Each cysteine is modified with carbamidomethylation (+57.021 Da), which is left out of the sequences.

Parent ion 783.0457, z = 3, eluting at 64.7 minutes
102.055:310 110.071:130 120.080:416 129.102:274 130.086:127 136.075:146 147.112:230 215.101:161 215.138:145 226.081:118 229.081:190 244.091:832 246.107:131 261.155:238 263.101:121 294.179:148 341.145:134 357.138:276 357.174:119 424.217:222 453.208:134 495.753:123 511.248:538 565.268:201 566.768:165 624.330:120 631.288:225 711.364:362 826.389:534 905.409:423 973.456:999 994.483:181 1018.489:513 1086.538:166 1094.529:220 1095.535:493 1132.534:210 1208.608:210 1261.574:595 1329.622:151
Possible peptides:
1) VDVNHPNEINEIFDSISYNK (99%)
Modified residues: none
Theoretical neutral mass: 2346.1128 Da
Mass error: +1.0 ppm
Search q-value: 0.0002
Protein: Aminopeptidase (LOC116295370, A0A6P8I2F1)
Position in protein: 447-466
Observed mass: 2346.115 Da
Peak assignments: {"immonium E": 102.055, "immonium H": 110.071, "immonium F": 120.080, "y1-H2O": 129.102, "y1-NH3": 130.086, "immonium Y": 136.075, "y1": 147.112, "b2": 215.101, "int. NE-H2O": 226.081, "int. NE": 244.091, "y2": 261.155, "int. FD": 263.101, "int. PNE": 341.145, "int. NEI": 357.174, "y3": 424.217, "b8^2": 453.208, "y4": 511.248, "b5": 565.268, "b10^2": 566.768, "y5": 624.330, "b11^2": 631.288, "y6": 711.364, "y7": 826.389, "b8": 905.409, "y8": 973.456, "b9": 1018.489, "y9": 1086.538, "b10": 1132.534, "b11": 1261.574, "y11": 1329.622}

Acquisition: The sample material stems from Actinia fragacea. Sample conditions: extract: SDT buffer protein extract, trypsin digest. Proteins were subjected to digestion with trypsin. Acquisition instrument: Q Exactive HF.